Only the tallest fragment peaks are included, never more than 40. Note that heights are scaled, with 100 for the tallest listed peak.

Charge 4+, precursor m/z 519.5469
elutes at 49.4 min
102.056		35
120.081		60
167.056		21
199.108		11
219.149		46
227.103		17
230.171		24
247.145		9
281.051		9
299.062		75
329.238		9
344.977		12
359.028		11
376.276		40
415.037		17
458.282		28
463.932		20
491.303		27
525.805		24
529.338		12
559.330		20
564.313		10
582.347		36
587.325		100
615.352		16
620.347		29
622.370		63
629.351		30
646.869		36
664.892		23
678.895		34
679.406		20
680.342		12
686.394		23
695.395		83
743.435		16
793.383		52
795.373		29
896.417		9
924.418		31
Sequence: unassigned

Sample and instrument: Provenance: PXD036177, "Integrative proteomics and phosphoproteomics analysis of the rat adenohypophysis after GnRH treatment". Sample source (organism): Rattus norvegicus. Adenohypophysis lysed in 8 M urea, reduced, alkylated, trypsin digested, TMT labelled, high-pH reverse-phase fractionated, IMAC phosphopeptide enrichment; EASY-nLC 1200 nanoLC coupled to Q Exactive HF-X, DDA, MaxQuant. Sample conditions: material: adenohypophysis; multiplexed conditions: negative control and GnRH (gonadorelin) treated. The enzyme used for digestion was trypsin. The peptide ions were fragmented by HCD.